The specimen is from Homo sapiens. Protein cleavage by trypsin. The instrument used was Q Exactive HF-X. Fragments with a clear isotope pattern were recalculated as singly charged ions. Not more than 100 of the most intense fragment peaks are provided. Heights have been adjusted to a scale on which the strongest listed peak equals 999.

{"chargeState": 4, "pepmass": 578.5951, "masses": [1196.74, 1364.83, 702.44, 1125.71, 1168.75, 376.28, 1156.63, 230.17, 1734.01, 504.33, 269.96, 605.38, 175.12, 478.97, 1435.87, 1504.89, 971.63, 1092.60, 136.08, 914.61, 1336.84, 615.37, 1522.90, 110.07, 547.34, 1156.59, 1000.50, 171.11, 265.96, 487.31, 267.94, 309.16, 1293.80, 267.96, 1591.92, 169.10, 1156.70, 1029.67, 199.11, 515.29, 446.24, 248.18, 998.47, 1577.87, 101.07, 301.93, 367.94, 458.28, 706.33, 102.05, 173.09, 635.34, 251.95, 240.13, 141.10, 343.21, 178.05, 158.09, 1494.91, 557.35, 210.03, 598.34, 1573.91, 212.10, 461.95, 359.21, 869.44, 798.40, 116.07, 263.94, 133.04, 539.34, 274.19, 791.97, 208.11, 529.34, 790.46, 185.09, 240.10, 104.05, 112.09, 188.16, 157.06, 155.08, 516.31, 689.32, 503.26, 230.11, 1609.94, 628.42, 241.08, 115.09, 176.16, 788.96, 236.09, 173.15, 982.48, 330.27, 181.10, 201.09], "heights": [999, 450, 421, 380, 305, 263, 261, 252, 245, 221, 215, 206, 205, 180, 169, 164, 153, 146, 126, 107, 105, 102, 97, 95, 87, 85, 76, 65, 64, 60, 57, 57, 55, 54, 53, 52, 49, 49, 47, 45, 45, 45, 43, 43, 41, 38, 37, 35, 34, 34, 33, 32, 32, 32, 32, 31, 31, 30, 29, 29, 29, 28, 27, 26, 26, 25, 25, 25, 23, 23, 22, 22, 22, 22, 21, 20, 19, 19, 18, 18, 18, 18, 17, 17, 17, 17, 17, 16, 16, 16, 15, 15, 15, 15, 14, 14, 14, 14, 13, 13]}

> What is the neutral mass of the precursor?
2310.351 Da; that is (m/z − 1.00728) times 4.

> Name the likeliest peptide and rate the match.
(tmt)-EVVK(tmt)GPGAPAASSPTQK(tmt)
How sure: 99%

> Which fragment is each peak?
101.07 is immonium Q, 102.05 is immonium E, 141.10 is int AP-CO, 155.08 is int GP, 169.10 is int AP, 171.11 is int PT-CO, 181.10 is int PT-H2O, 185.09 is int SP, 199.11 is int PT, 212.10 is int GPG, 230.11 is int TQ, 230.17 is tag ion, 240.13 is int APA, 343.21 is y4-NH3++, 359.21 is b1, 376.28 is y1, 458.28 is b2, 487.31 is y2-NH3, 504.33 is y2, 539.34 is b3-H2O, 557.35 is b3, 605.38 is y3, 702.44 is y4, 914.61 is b4, 971.63 is b5, 1125.71 is b7, 1168.75 is a8, 1196.74 is b8, 1293.80 is b9, 1336.84 is a10, 1364.83 is b10, 1435.87 is b11, 1494.91 is a12, 1504.89 is b12-H2O, 1522.90 is b12, 1591.92 is b13-H2O, 1609.94 is b13

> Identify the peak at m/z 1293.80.
m/z: 1293.80 | Ion: b9 | Description: the first 9 residues (EVVKGPGAP), charge 1+

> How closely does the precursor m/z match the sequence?
That is an error of -0.1 ppm, since the calculated m/z is 578.5952.